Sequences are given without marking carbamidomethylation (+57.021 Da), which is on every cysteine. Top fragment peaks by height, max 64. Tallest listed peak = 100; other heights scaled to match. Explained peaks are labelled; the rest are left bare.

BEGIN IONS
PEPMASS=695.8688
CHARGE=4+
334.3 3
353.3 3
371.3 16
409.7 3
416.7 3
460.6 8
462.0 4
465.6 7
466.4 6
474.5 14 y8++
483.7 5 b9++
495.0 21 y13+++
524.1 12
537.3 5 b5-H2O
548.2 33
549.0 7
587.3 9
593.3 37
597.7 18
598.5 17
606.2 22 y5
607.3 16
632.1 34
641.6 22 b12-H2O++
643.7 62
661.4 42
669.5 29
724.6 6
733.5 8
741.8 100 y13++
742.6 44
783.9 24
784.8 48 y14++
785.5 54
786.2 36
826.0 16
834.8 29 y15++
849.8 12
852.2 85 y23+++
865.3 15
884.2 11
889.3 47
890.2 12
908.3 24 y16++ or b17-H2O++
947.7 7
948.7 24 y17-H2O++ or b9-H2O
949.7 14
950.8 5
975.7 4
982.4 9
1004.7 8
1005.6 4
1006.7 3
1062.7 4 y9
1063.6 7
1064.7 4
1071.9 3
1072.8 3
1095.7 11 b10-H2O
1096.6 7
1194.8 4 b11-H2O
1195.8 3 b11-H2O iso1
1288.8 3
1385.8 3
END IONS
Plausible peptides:
1) QVAVR(cit)PQSVFVSPPPKDNNLSCALR (speculative)

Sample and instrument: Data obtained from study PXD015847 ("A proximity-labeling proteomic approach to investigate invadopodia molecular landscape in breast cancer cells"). The sample under study is from Homo sapiens. The sample: strain: MDA-MB-231; material: cells; extract: avidin pulldown of biotinylated proteins. Digest: trypsin. Spectra from LTQ Orbitrap Velos. Low-resolution MS/MS; allow 0.5 m/z on fragment masses.